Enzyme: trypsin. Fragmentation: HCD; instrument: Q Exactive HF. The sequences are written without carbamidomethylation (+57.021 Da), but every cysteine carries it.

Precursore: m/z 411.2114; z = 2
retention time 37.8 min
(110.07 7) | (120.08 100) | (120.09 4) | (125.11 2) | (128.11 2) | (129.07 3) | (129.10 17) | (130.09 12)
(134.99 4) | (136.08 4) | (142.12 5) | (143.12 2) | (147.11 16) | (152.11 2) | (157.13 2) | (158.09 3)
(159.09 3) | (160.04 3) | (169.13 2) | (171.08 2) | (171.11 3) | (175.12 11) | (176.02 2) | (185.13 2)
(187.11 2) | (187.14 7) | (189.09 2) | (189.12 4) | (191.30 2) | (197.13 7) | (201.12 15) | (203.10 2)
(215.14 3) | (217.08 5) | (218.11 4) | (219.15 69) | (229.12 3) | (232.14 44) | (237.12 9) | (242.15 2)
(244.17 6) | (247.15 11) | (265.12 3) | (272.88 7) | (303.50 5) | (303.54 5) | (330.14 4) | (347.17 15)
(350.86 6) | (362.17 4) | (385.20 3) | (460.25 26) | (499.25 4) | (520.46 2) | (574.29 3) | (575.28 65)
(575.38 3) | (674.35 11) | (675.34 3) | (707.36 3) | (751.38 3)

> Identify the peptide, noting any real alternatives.
FVDLN[Deamidated]GR, 0.99

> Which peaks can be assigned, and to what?
120.08,Imm-F
219.15,a2+
575.28,y5+
232.14,y2+
460.25,y4+
201.12,DL-CO internal
347.17,y3+
674.35,y6+
175.12,y1+
247.15,b2+
362.17,b3+
330.14,y3-NH3+
158.09,y1-NH3+
229.12,DL internal